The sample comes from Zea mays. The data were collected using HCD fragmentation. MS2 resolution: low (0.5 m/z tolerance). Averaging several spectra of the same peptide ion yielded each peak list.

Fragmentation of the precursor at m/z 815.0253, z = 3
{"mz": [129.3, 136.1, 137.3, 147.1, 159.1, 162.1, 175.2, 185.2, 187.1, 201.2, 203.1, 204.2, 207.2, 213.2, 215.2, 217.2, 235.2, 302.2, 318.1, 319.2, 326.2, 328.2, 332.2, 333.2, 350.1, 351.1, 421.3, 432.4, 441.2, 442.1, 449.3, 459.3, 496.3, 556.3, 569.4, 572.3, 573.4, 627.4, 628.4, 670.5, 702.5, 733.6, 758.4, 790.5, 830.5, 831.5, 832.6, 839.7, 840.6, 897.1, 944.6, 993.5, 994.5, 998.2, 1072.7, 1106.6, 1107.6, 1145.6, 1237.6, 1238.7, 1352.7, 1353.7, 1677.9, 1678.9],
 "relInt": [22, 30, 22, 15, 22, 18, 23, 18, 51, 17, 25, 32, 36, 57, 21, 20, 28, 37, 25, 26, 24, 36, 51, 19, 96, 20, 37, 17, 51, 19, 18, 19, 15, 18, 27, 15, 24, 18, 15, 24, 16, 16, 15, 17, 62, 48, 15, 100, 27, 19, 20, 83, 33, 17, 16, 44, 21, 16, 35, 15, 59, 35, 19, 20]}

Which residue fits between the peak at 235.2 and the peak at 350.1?
Observed 114.9, residue mass 115.0, matched to aspartate (D).

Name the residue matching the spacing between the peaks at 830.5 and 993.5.
Spacing 163.0 -> tyrosine (Y), residue mass 163.1.

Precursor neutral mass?
2442.054 Da, the result of (m/z minus 1.00728) times 3.

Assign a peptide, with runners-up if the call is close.
FSDVMADPDIDMLYC[Carbamidomethyl]THLDGK
Match probability: 99%

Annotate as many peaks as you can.
imm Y: 136.1
y1: 147.1
y2-17: 187.1
y2: 204.2
a2: 207.2
b2-18: 217.2
b2: 235.2
y3-17: 302.2
y3: 319.2
b6(2+): 326.2
b3-18: 332.2
b3: 350.1
b3 13C: 351.1
a4: 421.3
y4: 432.4
b4: 449.3
y5: 569.4
y6: 670.5
y12(2+): 733.6
y7: 830.5
y14(2+): 839.7
y15(2+): 897.1
y8: 993.5
y8 13C: 994.5
y17(2+): 998.2
y9: 1106.6
y9 13C: 1107.6
y10: 1237.6
y10 13C: 1238.7
y11: 1352.7
y11 13C: 1353.7
y14: 1677.9
y14 13C: 1678.9

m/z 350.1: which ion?
m/z 350.1: b3, the first 3 residues (FSD), charge 1+.

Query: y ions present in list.
y1, y2, y3, y4, y5, y6, y7, y8, y9, y10, y11, y12, y14, y15 and y17.